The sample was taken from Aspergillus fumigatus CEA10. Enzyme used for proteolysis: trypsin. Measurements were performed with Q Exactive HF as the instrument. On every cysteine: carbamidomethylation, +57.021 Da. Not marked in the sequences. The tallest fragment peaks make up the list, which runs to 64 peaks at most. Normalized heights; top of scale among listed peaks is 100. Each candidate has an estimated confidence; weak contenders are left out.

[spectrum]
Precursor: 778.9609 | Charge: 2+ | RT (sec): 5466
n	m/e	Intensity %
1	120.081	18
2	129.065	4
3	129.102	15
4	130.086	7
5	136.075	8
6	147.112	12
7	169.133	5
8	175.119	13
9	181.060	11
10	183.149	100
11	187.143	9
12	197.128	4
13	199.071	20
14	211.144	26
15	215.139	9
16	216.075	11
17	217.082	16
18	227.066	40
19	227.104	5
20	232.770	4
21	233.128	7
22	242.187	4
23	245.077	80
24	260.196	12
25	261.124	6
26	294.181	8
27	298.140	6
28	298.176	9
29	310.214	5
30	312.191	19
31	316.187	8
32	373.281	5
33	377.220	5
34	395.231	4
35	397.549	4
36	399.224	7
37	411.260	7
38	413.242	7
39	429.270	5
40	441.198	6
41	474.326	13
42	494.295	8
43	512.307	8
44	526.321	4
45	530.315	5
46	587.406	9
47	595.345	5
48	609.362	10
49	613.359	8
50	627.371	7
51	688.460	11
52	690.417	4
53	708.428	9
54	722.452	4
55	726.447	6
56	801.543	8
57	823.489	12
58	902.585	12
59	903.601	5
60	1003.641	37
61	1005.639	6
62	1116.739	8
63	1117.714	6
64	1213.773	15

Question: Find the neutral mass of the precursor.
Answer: Multiplying (m/z − 1.00728) by 2 gives a neutral mass of 1555.907 Da.

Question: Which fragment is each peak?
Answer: y1-H2O+ (129.102), y1-NH3+ (130.086), y1+ (147.112), a2+ (217.082), b2-H2O+ (227.066), y2-H2O+ (242.187), b2+ (245.077), y2+ (260.196), int(PIT-H2O) (294.181), int(ITT-H2O) (298.176), int(VPI) (310.214), int(PIT) (312.191), int(ITT) (316.187), y3+ (373.281), int(VPIT) (411.260), int(PITT) (413.242), int(ITTL) (429.270), b4+ (441.198), y4+ (474.326), int(PITTL) (526.321), y5+ (587.406), int(PITTLT) (627.371), y6+ (688.460), y7+ (801.543), y8+ (902.585), y9+ (1003.641), y11+ (1213.773)

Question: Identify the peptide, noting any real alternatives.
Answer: EDVPITTLTLTILK 0.99

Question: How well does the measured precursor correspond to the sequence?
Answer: m/z calculated: 778.9609. Resulting error: 0.0 ppm.

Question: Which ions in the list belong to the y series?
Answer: y1, y2, y3, y4, y5, y6, y7, y8, y9 and y11.